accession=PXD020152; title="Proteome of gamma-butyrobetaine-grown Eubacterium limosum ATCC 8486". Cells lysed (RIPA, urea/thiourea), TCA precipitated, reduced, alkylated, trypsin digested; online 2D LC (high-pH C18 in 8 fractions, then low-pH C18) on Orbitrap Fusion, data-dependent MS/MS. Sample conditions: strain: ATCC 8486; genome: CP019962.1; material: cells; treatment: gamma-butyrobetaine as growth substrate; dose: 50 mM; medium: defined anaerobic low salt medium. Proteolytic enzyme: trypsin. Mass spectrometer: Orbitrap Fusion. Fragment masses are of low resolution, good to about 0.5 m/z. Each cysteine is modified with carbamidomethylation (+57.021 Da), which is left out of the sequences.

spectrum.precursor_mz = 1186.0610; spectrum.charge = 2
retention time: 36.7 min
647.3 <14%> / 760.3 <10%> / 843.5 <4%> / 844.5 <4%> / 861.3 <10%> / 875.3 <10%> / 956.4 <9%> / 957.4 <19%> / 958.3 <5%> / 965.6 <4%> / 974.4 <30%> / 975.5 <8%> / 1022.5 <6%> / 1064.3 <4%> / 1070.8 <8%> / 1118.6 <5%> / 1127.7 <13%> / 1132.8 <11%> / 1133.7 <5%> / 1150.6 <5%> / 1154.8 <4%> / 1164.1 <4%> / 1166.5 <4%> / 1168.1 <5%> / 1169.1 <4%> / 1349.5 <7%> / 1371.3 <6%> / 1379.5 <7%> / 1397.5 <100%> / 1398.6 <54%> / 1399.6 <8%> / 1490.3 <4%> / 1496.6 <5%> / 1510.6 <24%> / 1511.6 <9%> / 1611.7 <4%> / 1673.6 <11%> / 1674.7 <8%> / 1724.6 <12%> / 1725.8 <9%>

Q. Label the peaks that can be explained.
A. 1397.5 (y12) | 1398.6 (y12 M+1) | 974.4 (b8) | 1510.6 (y13) | 957.4 (b8-17) | 647.3 (y6) | 1127.7 (b19(2+)) | 1724.6 (b14) | 1673.6 (y14) | 875.3 (y8) | 861.3 (b7) | 760.3 (y7) | 1511.6 (y13 M+1) | 1725.8 (b14 M+1) | 956.4 (b8-18) | 1674.7 (y14 M+1) | 975.5 (b8 M+1) | 1379.5 (y12-18) | 1349.5 (b11) | 1022.5 (y9) | 958.3 (b8-17 M+1) | 1496.6 (b12) | 965.6 (y16(2+)) | 1611.7 (b13)

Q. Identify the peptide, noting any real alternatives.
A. INDVQQYLPDYFDIKDGDNV
Certainty: very strong, 99%

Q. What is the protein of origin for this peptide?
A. Peptidoglycan DD-metalloendopeptidase family protein (B2M23_13030, A0AAC9W375), residues 455 to 474.

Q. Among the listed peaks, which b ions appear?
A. b7, b8, b11, b12, b13, b14 and b19.

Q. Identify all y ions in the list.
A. y6, y7, y8, y9, y12, y13, y14 and y16.